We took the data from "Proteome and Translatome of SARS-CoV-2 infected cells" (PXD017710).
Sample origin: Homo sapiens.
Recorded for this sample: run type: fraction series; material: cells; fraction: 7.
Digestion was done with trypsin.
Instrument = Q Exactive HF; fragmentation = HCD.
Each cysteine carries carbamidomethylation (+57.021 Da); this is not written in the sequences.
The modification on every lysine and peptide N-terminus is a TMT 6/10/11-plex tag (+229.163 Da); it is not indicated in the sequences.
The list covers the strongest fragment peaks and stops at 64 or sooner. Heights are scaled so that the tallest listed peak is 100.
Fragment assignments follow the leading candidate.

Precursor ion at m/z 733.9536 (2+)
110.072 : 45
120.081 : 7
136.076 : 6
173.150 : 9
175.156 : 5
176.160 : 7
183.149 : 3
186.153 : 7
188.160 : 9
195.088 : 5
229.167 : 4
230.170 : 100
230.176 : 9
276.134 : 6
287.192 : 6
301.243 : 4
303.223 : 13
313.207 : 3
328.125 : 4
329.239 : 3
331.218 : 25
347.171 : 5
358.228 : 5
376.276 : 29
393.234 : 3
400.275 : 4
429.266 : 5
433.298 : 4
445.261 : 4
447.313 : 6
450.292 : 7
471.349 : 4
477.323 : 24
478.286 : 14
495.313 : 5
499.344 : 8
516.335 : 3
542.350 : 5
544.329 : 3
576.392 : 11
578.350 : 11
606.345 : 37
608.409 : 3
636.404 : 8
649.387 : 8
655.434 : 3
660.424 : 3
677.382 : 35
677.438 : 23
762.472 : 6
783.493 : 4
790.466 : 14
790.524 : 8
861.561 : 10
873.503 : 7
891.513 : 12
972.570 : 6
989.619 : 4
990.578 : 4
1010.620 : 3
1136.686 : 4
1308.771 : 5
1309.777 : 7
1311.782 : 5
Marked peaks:
  376.276 y1
  477.323 y2
  576.392 y3
  677.438 y4
  790.524 y5
  861.561 y6
  989.619 y7
  495.313 y7²⁺
  1136.686 y8
  331.218 b1
  478.286 b2
  606.345 b3
  677.382 b4
  790.466 b5
  891.513 b6
  990.578 b7
  873.503 b6-H2O
  972.570 b7-H2O
  303.223 a1
  450.292 a2
  578.350 a3
  649.387 a4
  762.472 a5
  276.134 int(FQ)
  347.171 int(FQA)
  120.081 imm F
  230.170 intact tag
Putative peptide: TFQAITVTK
How sure: 99%
Modified residues: only the fixed ones | Formula: C62[13C]8H117N13[15N]2O18 | Mass error: +1.1 ppm | Share of listed intensity explained: 66% | Bonds covered: 8 of 8 | Protein match: Alpha-fetoprotein (AFP, P02771) | Position in protein: 234-242